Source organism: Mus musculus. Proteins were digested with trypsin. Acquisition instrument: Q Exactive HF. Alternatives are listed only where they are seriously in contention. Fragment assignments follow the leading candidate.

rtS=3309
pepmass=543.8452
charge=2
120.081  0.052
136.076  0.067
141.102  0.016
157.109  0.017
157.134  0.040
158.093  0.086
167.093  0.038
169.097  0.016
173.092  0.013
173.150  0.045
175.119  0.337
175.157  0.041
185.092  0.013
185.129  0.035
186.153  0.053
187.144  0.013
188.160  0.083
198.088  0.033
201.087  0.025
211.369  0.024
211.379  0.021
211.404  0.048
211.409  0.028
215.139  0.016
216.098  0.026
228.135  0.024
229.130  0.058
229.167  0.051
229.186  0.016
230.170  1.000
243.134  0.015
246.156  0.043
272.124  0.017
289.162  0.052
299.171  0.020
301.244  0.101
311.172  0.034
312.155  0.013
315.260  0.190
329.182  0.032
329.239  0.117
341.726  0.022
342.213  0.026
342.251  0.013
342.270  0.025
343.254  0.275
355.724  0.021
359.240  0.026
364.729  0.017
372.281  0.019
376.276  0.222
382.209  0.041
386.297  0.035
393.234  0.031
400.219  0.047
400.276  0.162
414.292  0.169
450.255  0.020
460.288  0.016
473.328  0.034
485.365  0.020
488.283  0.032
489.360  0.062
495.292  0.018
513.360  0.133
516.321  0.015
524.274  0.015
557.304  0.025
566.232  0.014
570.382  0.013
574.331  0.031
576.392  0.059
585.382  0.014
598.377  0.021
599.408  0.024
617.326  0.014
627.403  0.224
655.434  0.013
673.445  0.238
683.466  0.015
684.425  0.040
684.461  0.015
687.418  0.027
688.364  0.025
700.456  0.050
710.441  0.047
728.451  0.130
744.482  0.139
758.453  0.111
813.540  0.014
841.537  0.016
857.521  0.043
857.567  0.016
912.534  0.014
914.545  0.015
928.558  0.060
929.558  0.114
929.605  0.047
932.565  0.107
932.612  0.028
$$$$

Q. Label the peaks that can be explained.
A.
y1-18: 157.109
y1-17: 158.093
y1: 175.119
y2-17: 229.130
intact tag: 230.170
y2: 246.156
int ALN: 299.171
a1: 301.244
int LNT-18: 311.172
int LNT: 329.182
b1: 329.239
y3-17: 342.213
y3: 359.240
a2: 372.281
int ALNT: 400.219
b2: 400.276
y4: 460.288
a3: 485.365
b3: 513.360
y5-17: 557.304
y5: 574.331
a4: 599.408
b4: 627.403
y6: 687.418
a5: 700.456
b5-18: 710.441
b5: 728.451
y7: 758.453
a6: 813.540
b6: 841.537

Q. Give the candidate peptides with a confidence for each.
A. [TMT6plex]-VALNTLAR, probability 0.99

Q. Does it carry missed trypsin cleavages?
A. None were missed.

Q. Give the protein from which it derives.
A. Nicotinate-nucleotide pyrophosphorylase [carboxylating] (Qprt, Q91X91), residues 103 to 110.

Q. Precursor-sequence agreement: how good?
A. The computed m/z is 543.8453; the error is therefore -0.1 ppm.

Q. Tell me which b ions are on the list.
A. b1, b2, b3, b4, b5 and b6.